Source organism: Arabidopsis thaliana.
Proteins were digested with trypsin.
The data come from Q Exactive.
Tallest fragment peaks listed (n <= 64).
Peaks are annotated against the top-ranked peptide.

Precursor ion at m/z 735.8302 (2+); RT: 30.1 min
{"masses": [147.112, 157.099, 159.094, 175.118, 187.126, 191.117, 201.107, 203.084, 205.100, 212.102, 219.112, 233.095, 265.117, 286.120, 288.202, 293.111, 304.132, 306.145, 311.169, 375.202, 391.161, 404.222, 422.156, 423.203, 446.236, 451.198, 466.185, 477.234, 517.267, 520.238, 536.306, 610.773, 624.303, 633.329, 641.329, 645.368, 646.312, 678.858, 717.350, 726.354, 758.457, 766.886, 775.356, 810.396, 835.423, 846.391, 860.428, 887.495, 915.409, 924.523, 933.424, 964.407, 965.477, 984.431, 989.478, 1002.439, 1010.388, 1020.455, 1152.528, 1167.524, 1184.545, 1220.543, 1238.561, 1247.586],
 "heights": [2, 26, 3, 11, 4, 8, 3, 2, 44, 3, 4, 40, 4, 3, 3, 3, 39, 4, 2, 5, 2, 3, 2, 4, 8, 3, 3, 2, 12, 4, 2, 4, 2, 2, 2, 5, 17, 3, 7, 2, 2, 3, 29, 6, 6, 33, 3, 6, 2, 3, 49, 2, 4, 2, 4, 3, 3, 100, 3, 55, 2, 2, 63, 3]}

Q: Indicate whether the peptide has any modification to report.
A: No modifications to list.

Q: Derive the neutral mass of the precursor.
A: 1469.646 Da [(m/z − 1.00728) × 2].

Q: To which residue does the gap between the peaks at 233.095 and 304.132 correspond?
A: The residue mass of alanine (A) is 71.037, which matches the gap of 71.037.

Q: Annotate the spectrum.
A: 175.118 -> y1 | 191.117 -> internal AF-CO | 203.084 -> internal MA | 205.100 -> a2 | 219.112 -> internal AF | 233.095 -> b2 | 286.120 -> b3-H2O | 304.132 -> b3 | 306.145 -> internal AFS | 375.202 -> y3 | 423.203 -> a4 | 446.236 -> y4 | 451.198 -> b4 | 517.267 -> y5 | 610.773 -> y12-H2O^2 | 646.312 -> y6 | 775.356 -> y7 | 846.391 -> y8 | 915.409 -> y9-H2O | 933.424 -> y9 | 1002.439 -> y10-H2O | 1020.455 -> y10 | 1167.524 -> y11 | 1220.543 -> y12-H2O | 1238.561 -> y12

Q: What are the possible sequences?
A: TMAFSSAEEAAAER (prob. 0.99)

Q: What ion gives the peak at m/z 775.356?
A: That's y7 at m/z 775.356, in other words the last 7 residues (EEAAAER), charge 1+.

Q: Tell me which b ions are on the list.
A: b2, b3 and b4.

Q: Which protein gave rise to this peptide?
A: Pentatricopeptide repeat-containing protein At1g10270 (GRP23, Q9SY69), residues 87 to 100; it is shared, with other genes numbering 3.